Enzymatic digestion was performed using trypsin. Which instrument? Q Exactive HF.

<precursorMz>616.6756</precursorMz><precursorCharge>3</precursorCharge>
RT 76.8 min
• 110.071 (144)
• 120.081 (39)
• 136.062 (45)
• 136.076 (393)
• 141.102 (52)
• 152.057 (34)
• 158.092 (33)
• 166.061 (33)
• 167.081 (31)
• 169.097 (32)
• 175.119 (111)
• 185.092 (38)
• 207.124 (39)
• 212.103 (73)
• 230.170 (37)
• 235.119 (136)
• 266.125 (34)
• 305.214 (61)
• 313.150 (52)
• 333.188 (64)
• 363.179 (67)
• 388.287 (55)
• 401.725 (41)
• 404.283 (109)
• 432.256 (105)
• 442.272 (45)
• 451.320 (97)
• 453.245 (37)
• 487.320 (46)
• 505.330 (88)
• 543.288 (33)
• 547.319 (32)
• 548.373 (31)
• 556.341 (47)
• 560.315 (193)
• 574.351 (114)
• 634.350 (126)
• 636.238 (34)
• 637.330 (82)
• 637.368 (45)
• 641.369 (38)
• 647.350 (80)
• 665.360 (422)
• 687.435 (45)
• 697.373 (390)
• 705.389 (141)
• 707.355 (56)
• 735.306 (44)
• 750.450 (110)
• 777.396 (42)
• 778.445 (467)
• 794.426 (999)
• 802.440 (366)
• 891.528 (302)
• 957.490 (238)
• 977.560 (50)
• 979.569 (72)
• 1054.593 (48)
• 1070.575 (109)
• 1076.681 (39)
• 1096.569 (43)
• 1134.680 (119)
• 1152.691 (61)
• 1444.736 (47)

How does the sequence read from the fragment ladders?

The uncharged mass of the precursor at m/z 616.6756 (3+) is 1847.005 Da.

y series, C-terminal residue first, counted from water plus a proton (19.018):
y1 175.119: +156.101 = R
y3 333.188: +158.069 = a mass that would fit A + S, or G + T
y4 432.256: +99.068 = V
y5 560.315: +128.059 = Q
y6 697.373: +137.058 = H
y7 794.426: +97.053 = P
y8 957.490: +163.064 = Y
y9 1070.575: +113.085 = L/I
y ion 1444.736: +374.161 = a stretch that the mass alone does not identify
Last y -> MH+ (whole peptide): 403.28 = V with the terminal +304.21

b series, N-terminal end first, starting from the mass of a proton (1.007):
b1 404.283: +403.276 = V with the terminal +304.21
b2 505.330: +101.047 = T
b3 665.360: +160.030 = C(+57.02)
b4 778.445: +113.085 = L/I
b5 891.528: +113.083 = L/I
b6 1054.593: +163.065 = Y

The steps fix [TMTpro]-VTC[Carbamidomethyl]LLYPHQV[158.069 Da]R, where a mass stands for residues that they leave open. Leu and Ile weigh the same, so both are written L.

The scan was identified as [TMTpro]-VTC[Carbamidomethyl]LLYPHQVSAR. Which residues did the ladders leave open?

Gap 158.069 -> SA (158.069)
The whole peptide comes to 1847.005 Da, against 1847.005 measured.

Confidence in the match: secure
Labelled peaks:
794.426 → y7
778.445 → b4
665.360 → b3
136.076 → imm(Y)
697.373 → y6
891.528 → b5
957.490 → y8
560.315 → y5
110.071 → imm(H)
235.119 → internal-PH
175.119 → y1
750.450 → a4
404.283 → b1
1070.575 → y9
432.256 → y4
505.330 → b2
647.350 → b3-H2O
363.179 → internal-PHQ
333.188 → y3
305.214 → tag ion
1054.593 → b6
1444.736 → y12
487.320 → b2-H2O
637.368 → a3
777.396 → y7-NH3
207.124 → internal-PH-CO
266.125 → internal-HQ
158.092 → y1-NH3
543.288 → y5-NH3